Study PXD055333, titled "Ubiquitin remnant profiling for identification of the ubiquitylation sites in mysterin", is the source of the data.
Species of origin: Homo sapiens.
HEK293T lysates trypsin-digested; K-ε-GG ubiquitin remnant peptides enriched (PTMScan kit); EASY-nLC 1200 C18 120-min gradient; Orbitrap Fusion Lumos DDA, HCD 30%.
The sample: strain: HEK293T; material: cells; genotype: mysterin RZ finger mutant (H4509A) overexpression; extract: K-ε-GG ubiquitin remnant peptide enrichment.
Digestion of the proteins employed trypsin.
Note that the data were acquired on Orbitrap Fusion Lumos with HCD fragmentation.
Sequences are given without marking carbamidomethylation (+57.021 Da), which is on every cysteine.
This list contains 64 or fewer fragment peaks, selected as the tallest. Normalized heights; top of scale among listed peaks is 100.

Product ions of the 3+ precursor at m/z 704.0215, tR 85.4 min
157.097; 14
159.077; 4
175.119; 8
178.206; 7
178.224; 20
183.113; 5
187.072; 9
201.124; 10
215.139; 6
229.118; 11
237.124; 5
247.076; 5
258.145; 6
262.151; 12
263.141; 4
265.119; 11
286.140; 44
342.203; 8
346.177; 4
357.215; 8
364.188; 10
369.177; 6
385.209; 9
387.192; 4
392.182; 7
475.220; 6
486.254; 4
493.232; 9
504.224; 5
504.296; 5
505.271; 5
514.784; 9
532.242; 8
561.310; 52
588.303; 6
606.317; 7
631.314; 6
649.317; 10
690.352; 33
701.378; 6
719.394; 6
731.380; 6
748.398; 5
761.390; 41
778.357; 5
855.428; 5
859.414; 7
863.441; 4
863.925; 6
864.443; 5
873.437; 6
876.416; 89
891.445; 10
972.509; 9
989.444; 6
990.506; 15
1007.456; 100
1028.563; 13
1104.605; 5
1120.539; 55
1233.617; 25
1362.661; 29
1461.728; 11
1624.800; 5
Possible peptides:
#1 VGEVTYVELLMDAEGK[GG]SR, probability 0.99
Formula: C90H148N24O32S
Matched intensity: 83%
Backbone bonds with an ion: 16 of 17
Protein: Heterogeneous nuclear ribonucleoprotein M (HNRNPM, P52272)
Position in protein: 95-112
Protein's organism: Homo sapiens
Observed mass: 2109.043 Da
Matched peaks: y8 1007.456, y7 876.416, y9 1120.539, y4 561.310, b3 286.140, y6 761.390, y5 690.352, y11 1362.661, y10 1233.617, b9 990.506, b2 157.097, y2 262.151, internal TY 265.119, internal EV 229.118, y12 1461.728, internal VT 201.124, b6 649.317, internal VTY 364.188, internal GE 187.072, internal EVTY 493.232, b9-18 972.509, b4 385.209, a4 357.215, internal VEL 342.203, y1 175.119, internal YVE 392.182, b8-18 859.414, a3 258.145, y8-18 989.444, b6-18 631.314, y12^2 731.380, b7 748.398, y8^2 504.224, internal TY-28 237.124, y3 504.296, internal MD 247.076, internal VT-18 183.113, y13 1624.800, internal VTY-18 346.177, b5 486.254, internal GE-28 159.077, y14^2 863.441, internal YV 263.141